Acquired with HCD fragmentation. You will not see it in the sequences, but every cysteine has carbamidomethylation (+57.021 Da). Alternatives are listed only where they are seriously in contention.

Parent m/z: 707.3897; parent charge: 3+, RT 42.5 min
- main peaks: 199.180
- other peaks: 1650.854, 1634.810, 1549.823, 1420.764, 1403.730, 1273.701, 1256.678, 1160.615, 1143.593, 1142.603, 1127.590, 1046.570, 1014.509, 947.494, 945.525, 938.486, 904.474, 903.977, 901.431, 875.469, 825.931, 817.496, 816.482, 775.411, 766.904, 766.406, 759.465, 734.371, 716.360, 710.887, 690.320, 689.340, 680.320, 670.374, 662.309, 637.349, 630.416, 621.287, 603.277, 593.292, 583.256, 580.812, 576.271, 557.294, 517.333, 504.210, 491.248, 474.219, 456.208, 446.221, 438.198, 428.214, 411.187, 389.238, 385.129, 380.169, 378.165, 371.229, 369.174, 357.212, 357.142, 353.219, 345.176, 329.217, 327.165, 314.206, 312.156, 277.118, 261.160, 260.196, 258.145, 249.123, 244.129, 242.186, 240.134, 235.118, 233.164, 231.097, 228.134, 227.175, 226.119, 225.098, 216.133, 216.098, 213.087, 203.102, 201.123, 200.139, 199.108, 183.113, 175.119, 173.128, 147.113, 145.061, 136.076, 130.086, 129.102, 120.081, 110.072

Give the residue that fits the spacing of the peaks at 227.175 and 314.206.
The residue matching the gap of 87.031 is serine (S), residue mass 87.032.

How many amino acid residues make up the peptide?
Length: 19 residues.

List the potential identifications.
#1 LISGVTEFLNTEGELKELK - 0.99

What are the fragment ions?
199.180,a2
227.175,b2
1160.615,y10
129.102,y1-18
231.097,int(TE)
1273.701,y11
260.196,y2
947.494,y17^2+
816.482,y7
244.129,int(SGV)
120.081,imm(F)
1046.570,y9
1420.764,y12
147.113,y1
378.165,int(TEF)
371.229,b4
825.931,y14^2+
201.123,int(IS)
517.333,y4
945.525,y8
389.238,y3
345.176,int(SGVT)
130.086,y1-17
630.416,y5
1143.593,y10-17
258.145,int(KE)
357.212,int(ISGV)
710.887,y12^2+
240.134,int(KE-18)
203.102,int(TE-28)
213.087,int(TE-18)
173.128,int(IS-28)
233.164,int(FL-28)
1142.603,y10-18
775.411,y13^2+
1549.823,y13
938.486,y17-18^2+
314.206,b3
242.186,y2-18
1650.854,y14
1256.678,y11-17
183.113,int(IS-18)
637.349,y11^2+
228.134,int(LN)
904.474,y16^2+ iso1
216.098,int(NT)
759.465,y6
766.904,y13-18^2+ iso1
1403.730,y12-17
277.118,int(EF)
145.061,int(SG)
875.469,y15^2+
261.160,int(FL)
903.977,y16^2+
353.219,b4-18
491.248,int(TEFL)
580.812,y10^2+
766.406,y13-18^2+
249.123,int(EF-28)
200.139,int(LN-28)
226.119,int(SGV-18)

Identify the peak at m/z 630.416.
Ion y5 is the peak at m/z 630.416: the last 5 residues (LKELK), charge 1+.

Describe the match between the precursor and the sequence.
The m/z calculates to 707.3877, so the error is +2.8 ppm.